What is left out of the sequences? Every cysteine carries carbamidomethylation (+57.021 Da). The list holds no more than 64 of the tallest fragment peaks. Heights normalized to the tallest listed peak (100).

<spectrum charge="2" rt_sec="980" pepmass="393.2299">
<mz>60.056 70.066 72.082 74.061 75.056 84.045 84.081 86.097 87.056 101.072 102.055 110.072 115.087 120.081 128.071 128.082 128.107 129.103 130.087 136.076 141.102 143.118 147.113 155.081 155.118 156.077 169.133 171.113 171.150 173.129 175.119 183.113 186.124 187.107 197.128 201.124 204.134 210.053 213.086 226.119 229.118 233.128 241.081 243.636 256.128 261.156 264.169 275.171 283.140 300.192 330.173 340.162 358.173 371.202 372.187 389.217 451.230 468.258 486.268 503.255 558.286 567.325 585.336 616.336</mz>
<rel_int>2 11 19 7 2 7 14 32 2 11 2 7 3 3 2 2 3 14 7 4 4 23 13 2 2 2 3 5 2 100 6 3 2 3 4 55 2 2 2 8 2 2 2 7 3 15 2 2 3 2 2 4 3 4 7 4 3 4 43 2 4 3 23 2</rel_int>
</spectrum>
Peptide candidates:
  TVVPQGGK, 0.99
Modifications: none | Theoretical neutral mass: 784.4443 Da | Matched intensity: 73% | Cleavages seen: 6 of 7 | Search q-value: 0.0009 | Taxon: Caenorhabditis elegans | Measured neutral mass: 784.445 Da | Residues whose order the peaks leave open: T1-V2
Assigned peaks: 70.066 -> imm(P), 72.082 -> imm(V), 74.061 -> a1, 84.045 -> imm(Q-NH3), 84.081 -> imm(K-NH3), 101.072 -> imm(Q), 129.103 -> y1-H2O, 130.087 -> y1-NH3, 147.113 -> y1, 169.133 -> VP-CO internal, 173.129 -> a2, 183.113 -> b2-H2O, 186.124 -> y2-H2O, 187.107 -> y2-NH3, 197.128 -> VP internal, 201.124 -> b2, 204.134 -> y2, 226.119 -> PQ internal, 243.636 -> y5(2+), 261.156 -> y3, 283.140 -> PQG internal, 300.192 -> b3, 340.162 -> PQGG internal, 371.202 -> y4-H2O, 372.187 -> y4-NH3, 389.217 -> y4, 486.268 -> y5, 585.336 -> y6

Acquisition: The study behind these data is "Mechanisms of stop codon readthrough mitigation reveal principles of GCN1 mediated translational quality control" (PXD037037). The study's record names Caenorhabditis elegans and Homo sapiens. enzyme=trypsin. Fragmentation by HCD; spectra measured on Q Exactive HF.